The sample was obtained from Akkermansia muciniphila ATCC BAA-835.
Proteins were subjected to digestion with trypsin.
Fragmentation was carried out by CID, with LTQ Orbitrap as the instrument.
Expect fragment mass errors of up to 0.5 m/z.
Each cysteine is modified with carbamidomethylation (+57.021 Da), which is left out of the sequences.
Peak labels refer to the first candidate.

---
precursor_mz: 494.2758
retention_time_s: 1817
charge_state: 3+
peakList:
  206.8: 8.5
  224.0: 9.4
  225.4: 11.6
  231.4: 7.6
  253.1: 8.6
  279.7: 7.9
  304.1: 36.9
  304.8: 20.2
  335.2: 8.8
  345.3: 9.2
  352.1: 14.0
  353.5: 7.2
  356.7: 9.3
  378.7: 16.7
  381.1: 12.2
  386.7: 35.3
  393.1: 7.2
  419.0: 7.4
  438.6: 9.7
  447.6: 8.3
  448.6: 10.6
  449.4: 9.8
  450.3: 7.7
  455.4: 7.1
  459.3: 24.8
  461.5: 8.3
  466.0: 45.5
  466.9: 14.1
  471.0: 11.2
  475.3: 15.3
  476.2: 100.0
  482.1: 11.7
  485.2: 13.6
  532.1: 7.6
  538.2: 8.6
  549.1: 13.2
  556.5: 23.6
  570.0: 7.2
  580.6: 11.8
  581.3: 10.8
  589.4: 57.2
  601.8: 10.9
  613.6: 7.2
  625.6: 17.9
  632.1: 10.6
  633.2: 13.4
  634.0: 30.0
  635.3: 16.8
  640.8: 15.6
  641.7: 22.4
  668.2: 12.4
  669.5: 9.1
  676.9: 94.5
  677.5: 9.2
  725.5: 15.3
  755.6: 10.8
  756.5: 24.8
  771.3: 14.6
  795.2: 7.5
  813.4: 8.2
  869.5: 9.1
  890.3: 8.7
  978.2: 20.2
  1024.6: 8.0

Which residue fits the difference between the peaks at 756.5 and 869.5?
The peaks are 113.0 apart, matching leucine or isoleucine (L/I) with residue mass 113.1.

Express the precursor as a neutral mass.
The value is 1479.806 Da, the product of (m/z − 1.00728) and 3.

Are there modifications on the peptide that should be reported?
Negative.

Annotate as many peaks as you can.
  676.9 y12(2+)
  589.4 b11(2+)
  304.1 y2
  756.5 y6
  641.7 y11(2+)
  378.7 y6(2+)
  725.5 b7
  580.6 b11-H2O(2+)
  669.5 y5
  869.5 y7
  335.2 y5(2+)
  253.1 y6(3+) or b3-H2O
  538.2 y4-H2O
  532.1 b10(2+)
  419.0 y3

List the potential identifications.
KAALDLLSLHDER, 0.99

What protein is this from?
Sel1 domain protein repeat-containing protein (Amuc_2163, B2UPU2), residues 343 to 355.

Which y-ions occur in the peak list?
y2, y3, y5, y6, y7, y11 and y12.

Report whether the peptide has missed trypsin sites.
Missed sites: 1, after K1.

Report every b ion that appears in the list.
b7, b10 and b11.